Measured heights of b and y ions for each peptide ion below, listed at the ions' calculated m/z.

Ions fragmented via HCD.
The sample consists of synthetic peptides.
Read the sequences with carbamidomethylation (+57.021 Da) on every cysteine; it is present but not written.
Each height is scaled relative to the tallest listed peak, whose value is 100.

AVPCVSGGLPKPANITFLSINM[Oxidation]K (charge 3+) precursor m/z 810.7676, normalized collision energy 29
147.113 : 22.7 <y1>
171.113 : 25.0 <b2>
294.148 : 11.4 <y2>
408.191 : 31.8 <y3>
428.196 : 6.8 <b4>
521.275 : 9.1 <y4>
527.265 : 6.8 <b5>
608.307 : 38.7 <y5>
671.318 : 56.8 <b7>
674.856 : 6.8 <b14^2+>
682.866 : 20.5 <y12^2+>
721.391 : 31.8 <y6>
731.398 : 6.8 <b15^2+>
795.440 : 52.3 <y14^2+>
841.424 : 9.1 <b9>
868.460 : 27.3 <y7>
880.492 : 6.8 <y16^2+>
909.003 : 34.1 <y17^2+>
952.519 : 100.0 <y18^2+>
969.507 : 45.4 <y8>
1002.053 : 70.5 <y19^2+>
1082.069 : 38.7 <y20^2+>
1082.591 : 31.8 <y9>
1130.595 : 63.7 <y21^2+>
1196.634 : 6.8 <y10>
1364.724 : 31.8 <y12>
1589.872 : 6.8 <y14>

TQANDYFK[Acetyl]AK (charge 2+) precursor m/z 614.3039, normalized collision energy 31
147.113 : 15.0 <y1>
218.150 : 15.0 <y2>
230.114 : 74.0 <b2>
301.151 : 13.0 <b3>
388.255 : 30.0 <y3>
535.324 : 30.0 <y4>
693.284 : 2.0 <b6>
698.387 : 27.0 <y5>
813.414 : 19.0 <y6>
927.457 : 38.0 <y7>
998.494 : 100.0 <y8>

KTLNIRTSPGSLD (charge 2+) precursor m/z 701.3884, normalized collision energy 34
134.045 : 8.7 <y1>
230.150 : 28.3 <b2>
247.129 : 45.6 <y2>
334.161 : 4.3 <y3>
343.234 : 8.7 <b3>
391.182 : 2.2 <y4>
457.277 : 4.3 <b4>
457.775 : 10.9 <b8^2+>
488.235 : 73.9 <y5>
506.301 : 6.5 <b9^2+>
534.812 : 23.9 <b10^2+>
570.361 : 4.3 <b5>
575.267 : 8.7 <y6>
578.328 : 76.1 <b11^2+>
634.870 : 30.4 <b12^2+>
726.462 : 10.9 <b6>
827.510 : 4.3 <b7>
832.416 : 37.0 <y8>
914.542 : 34.8 <b8>
945.500 : 30.4 <y9>
1011.595 : 8.7 <b9>
1059.543 : 60.9 <y10>
1068.616 : 21.7 <b10>
1155.648 : 41.3 <b11>
1172.627 : 100.0 <y11>
1273.675 : 84.8 <y12>

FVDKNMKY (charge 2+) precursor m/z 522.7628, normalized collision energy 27
182.081 : 100.0 <y1>
247.144 : 26.0 <b2>
310.176 : 14.0 <y2>
399.694 : 8.0 <y6^2+>
432.226 : 43.0 <b7^2+>
441.217 : 60.0 <y3>
449.229 : 17.0 <y7^2+>
555.260 : 9.0 <y4>
604.309 : 8.0 <b5>
735.349 : 27.0 <b6>
798.381 : 79.0 <y6>
863.444 : 28.0 <b7>
897.450 : 11.0 <y7>

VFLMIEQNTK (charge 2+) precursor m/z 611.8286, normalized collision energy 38
147.113 : 10.0 <y1>
247.144 : 100.0 <b2>
248.160 : 7.0 <y2>
360.228 : 20.0 <b3>
362.203 : 32.0 <y3>
366.698 : 1.0 <y6^2+>
490.262 : 22.0 <y4>
491.269 : 4.0 <b4>
619.305 : 43.0 <y5>
732.389 : 50.0 <y6>
733.395 : 9.0 <b6>
863.429 : 40.0 <y7>
976.513 : 24.0 <y8>
1123.582 : 4.0 <y9>

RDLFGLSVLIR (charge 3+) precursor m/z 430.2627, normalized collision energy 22
175.119 : 5.0 <y1>
201.147 : 3.0 <y3^2+>
250.681 : 8.0 <y4^2+>
266.648 : 2.0 <b4^2+>
272.135 : 1.0 <b2>
288.203 : 22.0 <y2>
294.197 : 13.0 <y5^2+>
295.158 : 6.0 <b5^2+>
350.739 : 4.0 <y6^2+>
351.700 : 3.0 <b6^2+>
385.219 : 15.0 <b3>
395.216 : 13.0 <b7^2+>
401.287 : 93.0 <y3>
500.355 : 39.0 <y4>
532.288 : 12.0 <b4>
587.388 : 94.0 <y5>
589.309 : 100.0 <b5>
700.472 : 3.0 <y6>
702.393 : 47.0 <b6>
757.493 : 6.0 <y7>
789.425 : 18.0 <b7>
888.494 : 8.0 <b8>

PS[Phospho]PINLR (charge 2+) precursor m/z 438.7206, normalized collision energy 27
175.119 : 6.0 <y1>
265.058 : 46.0 <b2>
288.203 : 4.0 <y2>
306.695 : 14.0 <y5^2+>
402.246 : 21.0 <y3>
475.195 : 2.0 <b4>
515.330 : 19.0 <y4>
589.238 : 1.0 <b5>
612.383 : 100.0 <y5>
779.381 : 9.0 <y6>

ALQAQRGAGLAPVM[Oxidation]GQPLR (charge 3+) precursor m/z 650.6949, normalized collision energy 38
175.119 : 37.0 <y1>
185.128 : 24.1 <b2>
257.161 : 3.7 <y4^2+>
288.203 : 5.6 <y2>
313.187 : 14.8 <b3>
363.206 : 3.7 <b7^2+>
384.224 : 5.6 <b4>
385.256 : 46.3 <y3>
408.723 : 7.4 <y7^2+>
427.236 : 11.1 <b9^2+>
457.250 : 48.1 <y8^2+>
492.768 : 5.6 <y9^2+>
513.314 : 7.4 <y4>
570.336 : 77.8 <y5>
668.384 : 9.3 <b6>
717.371 : 74.1 <y6>
719.385 : 7.4 <b15^2+>
725.405 : 27.8 <b7>
783.930 : 3.7 <y15^2+>
796.442 : 11.1 <b8>
816.440 : 37.0 <y7>
819.449 : 13.0 <y16^2+>
853.464 : 100.0 <b9>
883.478 : 11.1 <y17^2+>
913.492 : 68.5 <y8>
966.548 : 50.0 <b10>
984.530 : 9.3 <y9>
1037.585 : 72.2 <b11>
1154.635 : 3.7 <y11>

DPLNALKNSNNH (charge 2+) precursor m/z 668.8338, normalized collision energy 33
156.077 : 100.0 <y1>
213.087 : 11.0 <b2>
270.120 : 6.0 <y2>
326.171 : 9.0 <b3>
384.163 : 2.0 <y3>
440.214 : 6.0 <b4>
471.195 : 5.0 <y4>
506.252 : 5.0 <y9^2+>
511.251 : 11.0 <b5>
562.794 : 5.0 <y10^2+>
585.238 : 7.0 <y5>
611.320 : 21.0 <y11^2+>
624.335 : 3.0 <b6>
713.333 : 8.0 <y6>
826.417 : 9.0 <y7>
897.454 : 7.0 <y8>
953.505 : 2.0 <b9>
1011.497 : 7.0 <y9>
1067.548 : 2.0 <b10>
1181.591 : 2.0 <b11>